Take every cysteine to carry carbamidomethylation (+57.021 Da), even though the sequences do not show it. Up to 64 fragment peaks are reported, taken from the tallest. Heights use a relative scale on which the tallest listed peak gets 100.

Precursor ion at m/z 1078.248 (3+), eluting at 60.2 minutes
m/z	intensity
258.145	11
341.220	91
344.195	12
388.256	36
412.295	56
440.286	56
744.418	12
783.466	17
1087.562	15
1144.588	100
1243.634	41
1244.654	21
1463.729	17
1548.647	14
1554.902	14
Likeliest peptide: LLNVPFVIADATTLTEAGYVGEDVENIIQK
Estimated probability: 90%
Next best: n/a
PTMs: none
Chemical formula: C146H234N34O48
Calculated monoisotopic mass: 3231.6915 Da
Bond coverage: 9 of 29
Precursor neutral mass: 3231.722 Da
Order not fixed by the main ion series: L1-N3, P5-V7, I8-A17, G18-Y19, E22-V24, E25-I27, I28-K30
Annotated peaks: 258.15 = y2-NH3 | 341.22 = b3 | 344.20 = int(VPF) | 388.26 = y3 | 412.30 = a4 | 440.29 = b4 | 744.42 = y6 | 783.47 = b7 | 1087.56 = y9 | 1144.59 = y10 | 1243.63 = y11 | 1463.73 = y13

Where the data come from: Sample: Burkholderia sp. H5.7(2011). Experimental condition: strain: SRS-46; genome: SAMN08567954; material: cells; treatment: untreated (no uranium); dose: 0 µM uranium; time: 1 day; medium: 4 M medium with 0.04% yeast extract. The sample was digested using trypsin. Data acquired on Q Exactive.